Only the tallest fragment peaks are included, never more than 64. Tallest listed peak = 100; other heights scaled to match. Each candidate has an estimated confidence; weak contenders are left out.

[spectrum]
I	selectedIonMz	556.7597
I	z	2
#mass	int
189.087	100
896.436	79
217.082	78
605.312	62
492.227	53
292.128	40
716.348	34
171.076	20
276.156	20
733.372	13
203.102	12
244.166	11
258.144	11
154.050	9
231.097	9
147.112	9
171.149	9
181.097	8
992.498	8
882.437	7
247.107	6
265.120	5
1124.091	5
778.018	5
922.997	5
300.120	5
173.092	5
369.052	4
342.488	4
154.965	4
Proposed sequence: SEYQISEEK
Probability correct: 99%
Next best: none
Formula: C47H73N11O20
Theoretical neutral mass: 1111.5033 Da
Intensity explained: 78%
Backbone bonds with an ion: 6 of 8
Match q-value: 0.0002
Order taken from the database: S1-E2, S6-E7
Ions assigned:
ion	m/z
y1	147.112
a2	189.087
b2	217.082
y2-H2O	258.144
y2	276.156
int(YQ)	292.128
y4	492.227
y5	605.312
y6-NH3	716.348
y6	733.372
y7	896.436

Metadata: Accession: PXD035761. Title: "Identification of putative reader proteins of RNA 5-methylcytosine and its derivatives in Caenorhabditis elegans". In terms of species, the sample is from Caenorhabditis elegans. Experimental condition: material: whole worm lysate, RNA bait pulldown; time: gravid adult; medium: NGM plates with E. coli HB101. Protein digestion was performed with trypsin. Measured on Q Exactive. The software merged each recognised isotope cluster into one peak at charge 1.